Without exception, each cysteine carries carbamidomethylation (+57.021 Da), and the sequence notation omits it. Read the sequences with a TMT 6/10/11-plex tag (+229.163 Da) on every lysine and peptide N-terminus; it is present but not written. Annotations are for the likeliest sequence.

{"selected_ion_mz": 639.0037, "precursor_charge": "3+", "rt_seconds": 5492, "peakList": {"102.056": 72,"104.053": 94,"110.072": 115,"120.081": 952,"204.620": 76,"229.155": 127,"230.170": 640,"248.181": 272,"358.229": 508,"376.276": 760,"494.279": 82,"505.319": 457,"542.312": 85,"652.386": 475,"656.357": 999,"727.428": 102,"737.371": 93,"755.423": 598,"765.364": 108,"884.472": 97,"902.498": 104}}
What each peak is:
* 376.28 = y1 +K
* 505.32 = y2 +E
* 652.39 = y3 +F
* 884.47 = y5 +TM
* 358.23 = b1 +Q
* 542.31 = b3 +PS
* 656.36 = b4 +N
* 755.42 = b5 +V
* 902.50 = b6 +F
* 727.43 = a5
* 102.06 = imm(E)
* 104.05 = imm(M)
* 120.08 = imm(F)
* 230.17 = intact tag
Putative peptide: QPSNVFETMFEK (0.99)
PTMs: only the fixed ones
Monoisotopic mass: 1913.9963 Da
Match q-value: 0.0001
Protein's organism: Danio rerio
Measured neutral mass: 1913.989 Da
Residues the ladder does not order: P2-S3, T8-M9

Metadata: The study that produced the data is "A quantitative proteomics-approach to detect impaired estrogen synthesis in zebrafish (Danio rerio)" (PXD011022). The biological source of the sample is Danio rerio. Tissue homogenized in urea/thiourea/CHAPS/TEAB; TCEP reduction, iodoacetamide alkylation, overnight trypsin digestion; TMT-6plex labelling and pooling; nanoLC gradient 5–95% acetonitrile, data-dependent acquisition on Q Exactive. Sample conditions: material: liver; time: 21 days exposure. The sample was digested using trypsin. Note that the instrument was Q Exactive.